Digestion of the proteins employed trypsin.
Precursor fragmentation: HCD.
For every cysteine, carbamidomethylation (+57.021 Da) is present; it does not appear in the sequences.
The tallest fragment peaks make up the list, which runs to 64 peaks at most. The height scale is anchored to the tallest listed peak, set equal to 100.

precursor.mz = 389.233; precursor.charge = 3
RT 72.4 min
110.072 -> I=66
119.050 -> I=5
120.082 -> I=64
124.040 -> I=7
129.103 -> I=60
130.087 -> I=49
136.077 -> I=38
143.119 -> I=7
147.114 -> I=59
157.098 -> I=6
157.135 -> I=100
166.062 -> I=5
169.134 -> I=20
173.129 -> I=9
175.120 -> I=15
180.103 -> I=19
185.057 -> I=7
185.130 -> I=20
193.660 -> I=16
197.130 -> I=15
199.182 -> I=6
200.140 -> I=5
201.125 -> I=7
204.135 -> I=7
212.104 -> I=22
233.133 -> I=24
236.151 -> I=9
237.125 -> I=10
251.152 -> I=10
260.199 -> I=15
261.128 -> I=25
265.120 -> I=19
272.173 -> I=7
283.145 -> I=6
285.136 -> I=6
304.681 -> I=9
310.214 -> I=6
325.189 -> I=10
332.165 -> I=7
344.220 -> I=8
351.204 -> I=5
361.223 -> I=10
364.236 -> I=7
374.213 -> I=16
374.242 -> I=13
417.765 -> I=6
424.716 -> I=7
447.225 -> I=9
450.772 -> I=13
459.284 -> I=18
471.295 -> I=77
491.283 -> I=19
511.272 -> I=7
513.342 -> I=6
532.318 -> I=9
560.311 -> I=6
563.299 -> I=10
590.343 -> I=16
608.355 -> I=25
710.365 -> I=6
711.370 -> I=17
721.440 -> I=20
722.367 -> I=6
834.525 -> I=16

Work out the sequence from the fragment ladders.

The 3+ precursor at m/z 389.233 corresponds to a neutral mass of 1164.677 Da.

In the y series, reading runs from the C-terminus and begins at water plus a proton (19.018):
y1 147.114: +128.096 = K
y2 260.199: +113.085 = L/I
y3 374.242: +114.043 = N
y4 471.295: +97.053 = P
y5 608.355: +137.060 = H
y6 721.440: +113.085 = L/I
y7 834.525: +113.085 = L/I
MH+ - last y ion: 331.16 = a gap of unknown composition

The b ladder begins at 1.007 (a proton) and is read from the N-terminus:
b2 185.130: +184.123 = a gap that could be A + L/I
b3 332.165: +147.035 = M(+15.99)

Putting the steps together: <gap 184.123>M(+15.99)LLHPNLK. This is not a full sequence. I and L are not distinguished.

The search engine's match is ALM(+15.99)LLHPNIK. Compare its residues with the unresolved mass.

184.123: AL, 184.121 by calculation
The peptide's calculated mass is 1164.669 Da.

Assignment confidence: 99%
Matched peaks:
110.072	H immonium
129.103	y1-18
130.087	y1-17
147.114	y1
157.135	a2
185.130	b2
212.104	internal PN
233.133	internal LM(+15.99)-28
236.151	y4^2+
251.152	internal LH
260.199	y2
261.128	internal LM(+15.99)
304.681	y5^2+
325.189	internal PNI
332.165	b3
361.223	y6^2+
364.236	internal LLH
374.213	internal LM(+15.99)L
374.242	y3
417.765	y7^2+
459.284	y8-64^2+
471.295	y4
491.283	y8^2+
511.272	internal M(+15.99)LLH
608.355	y5
721.440	y6
834.525	y7